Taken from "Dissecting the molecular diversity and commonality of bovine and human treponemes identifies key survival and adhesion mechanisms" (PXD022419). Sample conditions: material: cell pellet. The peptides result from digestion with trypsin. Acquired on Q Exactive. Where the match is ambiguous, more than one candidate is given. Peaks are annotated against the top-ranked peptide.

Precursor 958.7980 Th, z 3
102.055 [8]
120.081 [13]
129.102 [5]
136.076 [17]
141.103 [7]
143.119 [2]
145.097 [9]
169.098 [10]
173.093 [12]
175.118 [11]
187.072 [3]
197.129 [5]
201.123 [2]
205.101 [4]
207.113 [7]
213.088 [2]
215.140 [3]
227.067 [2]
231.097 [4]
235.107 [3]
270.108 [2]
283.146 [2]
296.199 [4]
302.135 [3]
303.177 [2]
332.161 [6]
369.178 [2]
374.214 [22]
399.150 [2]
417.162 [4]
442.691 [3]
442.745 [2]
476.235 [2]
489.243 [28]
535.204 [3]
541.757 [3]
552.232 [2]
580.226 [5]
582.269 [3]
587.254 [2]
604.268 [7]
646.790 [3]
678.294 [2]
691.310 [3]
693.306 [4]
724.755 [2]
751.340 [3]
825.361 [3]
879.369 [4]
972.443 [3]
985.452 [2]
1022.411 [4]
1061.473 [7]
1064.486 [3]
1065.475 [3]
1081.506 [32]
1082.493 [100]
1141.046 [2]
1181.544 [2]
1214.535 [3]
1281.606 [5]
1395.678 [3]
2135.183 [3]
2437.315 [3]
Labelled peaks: 102.055 -> E immonium; 120.081 -> F immonium; 136.076 -> Y immonium; 141.103 -> int PA-CO; 145.097 -> a2; 169.098 -> int PA; 173.093 -> b2; 175.118 -> y1; 187.072 -> int GE; 197.129 -> int VP; 201.123 -> int TV; 207.113 -> int AY-CO; 213.088 -> int ET-H2O; 215.140 -> int IT; 231.097 -> int ET; 235.107 -> int AY; 302.135 -> b3; 303.177 -> y2; 332.161 -> int PAY; 374.214 -> y3; 399.150 -> b4-H2O; 417.162 -> b4; 489.243 -> y4; 541.757 -> y9 2+; 552.232 -> a5; 580.226 -> b5; 582.269 -> y10-H2O 2+; 604.268 -> y5; 693.306 -> b6; 751.340 -> y6; 879.369 -> b8; 985.452 -> y8; 1061.473 -> b10-H2O; 1064.486 -> y9-H2O; 1065.475 -> y9-NH3; 1082.493 -> y9; 1181.544 -> y10; 1395.678 -> y12
ID: TAEDYLGETVTEAVITVPAYFN(deam)DAQR (99%)
Mass error: +4.0 ppm
Intensity explained: 77%
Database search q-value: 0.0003
Stretches of unproven order: T1-A2, G7-E8, T9-V14, I15-T16, A19-Y20